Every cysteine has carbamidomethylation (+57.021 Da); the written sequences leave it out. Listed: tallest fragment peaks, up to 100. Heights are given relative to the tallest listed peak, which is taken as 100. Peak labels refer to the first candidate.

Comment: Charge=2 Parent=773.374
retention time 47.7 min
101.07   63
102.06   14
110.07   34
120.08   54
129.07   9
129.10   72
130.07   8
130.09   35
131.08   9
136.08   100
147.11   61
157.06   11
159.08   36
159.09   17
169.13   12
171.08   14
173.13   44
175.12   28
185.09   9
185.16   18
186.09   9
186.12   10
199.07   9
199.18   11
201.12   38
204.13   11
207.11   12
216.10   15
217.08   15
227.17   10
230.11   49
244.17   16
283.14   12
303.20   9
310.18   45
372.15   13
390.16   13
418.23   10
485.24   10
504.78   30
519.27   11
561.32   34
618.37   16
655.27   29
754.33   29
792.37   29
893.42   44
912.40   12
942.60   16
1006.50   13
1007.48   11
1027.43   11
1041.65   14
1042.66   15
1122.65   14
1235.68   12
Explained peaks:
y1 +K 147.11
y2 +G 204.13
y3 +V 303.20
y4 +D 418.23
y5 +T 519.27
y8 +GTD 792.37
y9 +T 893.42
y10 +I 1006.50
b2 +SA 159.08
b3 +A 230.11
y1-18 129.10
y1-17 130.09
y2-18 186.12
a2 131.08
imm F 120.08
imm Y 136.08
Match: SAAYFITGTDTDVGK
Reliability: 0.99
Modifications: none
Calculated monoisotopic mass: 1544.7359 Da
Cleavages seen: 10 of 14
Order not fixed by the main ion series: S1-A2, Y4-F5, G8-D10

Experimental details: Proteolytic enzyme: trypsin. Tandem mass spectra were obtained on Q Exactive HF by means of HCD fragmentation.